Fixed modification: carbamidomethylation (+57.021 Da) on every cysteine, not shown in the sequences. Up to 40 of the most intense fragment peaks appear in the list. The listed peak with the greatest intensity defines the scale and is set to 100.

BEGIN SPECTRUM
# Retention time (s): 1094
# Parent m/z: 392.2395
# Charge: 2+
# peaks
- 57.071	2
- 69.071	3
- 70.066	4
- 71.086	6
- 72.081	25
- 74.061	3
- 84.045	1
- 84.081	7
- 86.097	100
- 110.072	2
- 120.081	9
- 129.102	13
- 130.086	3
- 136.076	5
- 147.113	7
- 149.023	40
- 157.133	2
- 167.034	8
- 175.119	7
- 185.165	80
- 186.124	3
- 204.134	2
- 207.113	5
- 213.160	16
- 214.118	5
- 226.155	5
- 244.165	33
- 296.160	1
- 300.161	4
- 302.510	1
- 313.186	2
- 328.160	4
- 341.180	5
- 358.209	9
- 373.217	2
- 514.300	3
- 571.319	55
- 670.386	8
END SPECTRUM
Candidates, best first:
  IVGGVNPK 99%
Chemical formula: C35H62N10O10
Theoretical neutral mass: 782.4650 Da
Intensity explained: 79%
Bond coverage: 6 of 7
Neutral mass: 782.464 Da
What each peak is:
- 86.097: Imm-L/I
- 185.165: a2
- 571.319: y6
- 244.165: y2
- 72.081: Imm-V
- 213.160: b2
- 129.102: y1-H2O
- 358.209: y3
- 670.386: y7
- 147.113: y1
- 84.081: Imm-K-NH3
- 341.180: y3-NH3
- 226.155: y2-H2O
- 214.118: int VN
- 70.066: Imm-P
- 328.160: int GGVN
- 514.300: y5
- 130.086: y1-NH3
- 186.124: int VN-CO
- 313.186: int VGGV

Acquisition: The sample was taken from Nasonia vitripennis. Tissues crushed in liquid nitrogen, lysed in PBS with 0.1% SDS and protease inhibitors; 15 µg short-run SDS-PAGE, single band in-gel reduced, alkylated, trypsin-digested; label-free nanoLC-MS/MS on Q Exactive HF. Proteins were digested with trypsin. Tandem mass spectra were obtained on Q Exactive HF.